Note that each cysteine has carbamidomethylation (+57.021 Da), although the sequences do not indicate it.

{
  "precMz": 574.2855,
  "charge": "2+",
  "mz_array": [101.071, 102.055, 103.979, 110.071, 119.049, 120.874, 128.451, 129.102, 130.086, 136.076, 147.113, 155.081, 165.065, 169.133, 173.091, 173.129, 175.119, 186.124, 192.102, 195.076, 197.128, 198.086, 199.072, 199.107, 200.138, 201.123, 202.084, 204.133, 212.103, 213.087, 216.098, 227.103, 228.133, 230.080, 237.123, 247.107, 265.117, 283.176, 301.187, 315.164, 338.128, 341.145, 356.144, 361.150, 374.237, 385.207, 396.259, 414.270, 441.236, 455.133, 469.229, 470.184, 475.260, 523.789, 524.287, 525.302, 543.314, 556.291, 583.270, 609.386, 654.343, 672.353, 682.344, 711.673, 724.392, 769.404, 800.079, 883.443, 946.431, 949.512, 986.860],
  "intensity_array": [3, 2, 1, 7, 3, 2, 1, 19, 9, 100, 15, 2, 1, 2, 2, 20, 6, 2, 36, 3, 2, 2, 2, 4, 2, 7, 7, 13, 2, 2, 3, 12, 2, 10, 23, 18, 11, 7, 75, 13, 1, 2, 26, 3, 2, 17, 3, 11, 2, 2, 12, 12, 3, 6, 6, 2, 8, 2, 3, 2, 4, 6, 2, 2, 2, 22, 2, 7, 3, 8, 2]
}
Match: YTNPEELPGK
Match confidence: very high, 99%
Error: +0.6 ppm
Bond coverage: 8 of 9
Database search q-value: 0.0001
Protein match: Heat shock protein hsp88 (hsp88, O74225)
Protein positions: 446-455
Neutral mass: 1146.556 Da
Residues the ladder does not order: Y1-T2
Identified fragments: 102.055 -> imm(E); 129.102 -> y1-H2O; 130.086 -> y1-NH3; 136.076 -> imm(Y); 147.113 -> y1; 155.081 -> PG internal; 186.124 -> y2-H2O; 198.086 -> TN-H2O internal; 199.107 -> PE-CO internal; 204.133 -> y2; 212.103 -> NP internal; 216.098 -> TN internal; 227.103 -> PE internal; 237.123 -> a2; 247.107 -> b2-H2O; 265.117 -> b2; 283.176 -> y3-H2O; 301.187 -> y3; 341.145 -> NPE internal; 356.144 -> PEE internal; 361.150 -> b3-H2O; 385.207 -> y7²⁺; 396.259 -> y4-H2O; 414.270 -> y4; 469.229 -> PEEL internal; 470.184 -> NPEE internal; 525.302 -> y5-H2O; 543.314 -> y5; 654.343 -> y6-H2O; 672.353 -> y6; 769.404 -> y7; 883.443 -> y8

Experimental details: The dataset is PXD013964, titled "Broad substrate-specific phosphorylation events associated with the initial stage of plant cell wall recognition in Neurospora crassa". Sample organism: Neurospora crassa. Sample details: strain: FGSC 2489; genotype: wild type; medium: Vogel's salts, pre-grown on 2% sucrose; treatment: glucomannodextrins; dose: 2 mM; time: 2 minute. Enzyme: trypsin. Run on Q Exactive.